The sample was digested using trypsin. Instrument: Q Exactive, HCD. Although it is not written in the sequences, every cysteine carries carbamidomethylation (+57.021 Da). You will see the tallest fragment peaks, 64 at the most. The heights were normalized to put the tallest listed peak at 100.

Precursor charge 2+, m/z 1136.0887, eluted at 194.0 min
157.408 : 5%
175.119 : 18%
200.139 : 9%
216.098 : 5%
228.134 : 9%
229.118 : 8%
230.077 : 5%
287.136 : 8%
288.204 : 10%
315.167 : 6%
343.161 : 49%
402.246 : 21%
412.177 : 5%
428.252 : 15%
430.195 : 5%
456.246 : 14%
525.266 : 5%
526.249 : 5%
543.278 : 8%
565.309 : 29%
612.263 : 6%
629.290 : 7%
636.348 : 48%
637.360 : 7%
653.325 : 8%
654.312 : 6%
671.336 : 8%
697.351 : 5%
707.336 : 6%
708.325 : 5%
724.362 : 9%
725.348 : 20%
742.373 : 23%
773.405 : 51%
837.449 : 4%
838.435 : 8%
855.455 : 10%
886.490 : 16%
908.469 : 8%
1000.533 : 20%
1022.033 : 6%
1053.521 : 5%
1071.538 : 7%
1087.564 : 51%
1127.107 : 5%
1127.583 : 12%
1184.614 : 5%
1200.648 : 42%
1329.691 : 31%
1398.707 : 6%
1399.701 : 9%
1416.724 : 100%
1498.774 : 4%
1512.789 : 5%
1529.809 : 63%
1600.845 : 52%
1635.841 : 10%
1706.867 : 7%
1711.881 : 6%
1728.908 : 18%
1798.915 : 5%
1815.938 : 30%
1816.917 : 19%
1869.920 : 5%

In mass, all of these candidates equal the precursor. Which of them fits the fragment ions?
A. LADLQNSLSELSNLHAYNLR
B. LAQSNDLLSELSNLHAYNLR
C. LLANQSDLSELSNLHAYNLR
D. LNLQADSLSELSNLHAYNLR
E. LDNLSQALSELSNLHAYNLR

Select E (LDNLSQALSELSNLHAYNLR). Per candidate, the matched b and y ions number 21 for A, 22 for B, 21 for C, 22 for D and 31 for E.

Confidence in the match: secure
Assigned peaks: 175.119 is y1 +R; 288.204 is y2 +L; 402.246 is y3 +N; 565.309 is y4 +Y; 636.348 is y5 +A; 773.405 is y6 +H; 886.490 is y7 +L; 1000.533 is y8 +N; 1087.564 is y9 +S; 1200.648 is y10 +L; 1329.691 is y11 +E; 1416.724 is y12 +S; 1529.809 is y13 +L; 1600.845 is y14 +A; 1728.908 is y15 +Q; 1815.938 is y16 +S; 908.469 is y16(2+); 1022.033 is y18(2+) +NL; 229.118 is b2 +LD; 343.161 is b3 +N; 456.246 is b4 +L; 543.278 is b5 +S; 671.336 is b6 +Q; 742.373 is b7 +A; 855.455 is b8 +L; 1071.538 is b10 +SE; 1184.614 is b11 +L; 1498.774 is b14 +SNL; 1635.841 is b15 +H; 1706.867 is b16 +A; 1869.920 is b17 +Y; 1398.707 is y12-H2O; 1399.701 is y12-NH3; 1512.789 is y13-NH3; 1711.881 is y15-NH3; 1798.915 is y16-NH3; 525.266 is b5-H2O; 526.249 is b5-NH3; 653.325 is b6-H2O; 654.312 is b6-NH3; 724.362 is b7-H2O; 725.348 is b7-NH3; 837.449 is b8-H2O; 838.435 is b8-NH3; 1053.521 is b10-H2O; 315.167 is a3; 428.252 is a4; 1127.583 is precursor-NH3(2+); 200.139 is int. NL-CO; 216.098 is int. SQ; 228.134 is int. NL; 230.077 is int. DN; 287.136 is int. SQA; 430.195 is int. DNLS